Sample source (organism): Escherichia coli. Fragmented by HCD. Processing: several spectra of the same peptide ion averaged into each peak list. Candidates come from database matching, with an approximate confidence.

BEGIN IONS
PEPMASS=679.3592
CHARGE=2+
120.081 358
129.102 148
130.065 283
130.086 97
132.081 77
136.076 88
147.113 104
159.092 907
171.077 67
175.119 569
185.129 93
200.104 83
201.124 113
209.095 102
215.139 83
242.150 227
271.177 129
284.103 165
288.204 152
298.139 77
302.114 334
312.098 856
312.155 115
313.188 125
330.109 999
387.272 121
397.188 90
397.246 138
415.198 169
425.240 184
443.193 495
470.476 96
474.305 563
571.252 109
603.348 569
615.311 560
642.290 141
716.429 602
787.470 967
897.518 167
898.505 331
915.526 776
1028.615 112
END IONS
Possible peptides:
* [+27.9949]-DWLQAIESVIR, 99%
Chemical formula: C61H96N16O19
Calculated mass: 1356.7038 Da
Share of listed intensity explained: 77%
Protein's organism: Escherichia coli
Fragment assignments: 175.119 y1 | 288.204 y2 | 387.272 y3 | 474.305 y4 | 603.348 y5 | 716.429 y6 | 787.470 y7 | 915.526 y8 | 1028.615 y9 | 330.109 b2 | 443.193 b3 | 571.252 b4 | 642.290 b5 | 271.177 y2-NH3 | 897.518 y8-H2O | 898.505 y8-NH3 | 312.098 b2-H2O | 302.114 a2 | 415.198 a3 | 185.129 int AI | 200.104 int QA | 242.150 int LQ | 313.188 int LQA | 159.092 Imm-W